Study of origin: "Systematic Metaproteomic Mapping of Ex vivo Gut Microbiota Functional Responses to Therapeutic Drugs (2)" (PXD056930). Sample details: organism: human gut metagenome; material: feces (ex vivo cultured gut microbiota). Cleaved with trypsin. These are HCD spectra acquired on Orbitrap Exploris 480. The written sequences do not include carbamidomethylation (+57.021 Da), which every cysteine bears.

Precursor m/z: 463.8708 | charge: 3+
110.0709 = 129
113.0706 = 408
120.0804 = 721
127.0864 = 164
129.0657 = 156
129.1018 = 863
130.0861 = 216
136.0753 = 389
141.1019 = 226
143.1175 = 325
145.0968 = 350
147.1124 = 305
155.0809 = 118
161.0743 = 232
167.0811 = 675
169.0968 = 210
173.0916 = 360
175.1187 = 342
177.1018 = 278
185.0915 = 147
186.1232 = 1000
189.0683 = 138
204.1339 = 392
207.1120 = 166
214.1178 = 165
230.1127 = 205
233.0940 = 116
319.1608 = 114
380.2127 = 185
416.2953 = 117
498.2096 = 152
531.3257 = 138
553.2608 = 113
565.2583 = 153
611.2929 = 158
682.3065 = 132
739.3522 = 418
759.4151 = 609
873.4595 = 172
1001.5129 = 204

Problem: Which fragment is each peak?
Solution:
147.1124	y1 +K
204.1339	y2 +G
319.1608	y3 +D
553.2608	y5 +AY
682.3065	y6 +E
565.2583	y10++
129.1018	y1-H2O
130.0861	y1-NH3
186.1232	y2-H2O
233.0940	a2
120.0804	imm(F)
136.0753	imm(Y)

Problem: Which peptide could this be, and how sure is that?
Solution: EMGFDKEAYDGK (confidence 99%)
Probable second peptide in the scan: NVTAGANPMDLKR (3+), giving y1 175.1187, b2 214.1178, y3 416.2953, y4 531.3257, y6 759.4151, y7 873.4595, y9 1001.5129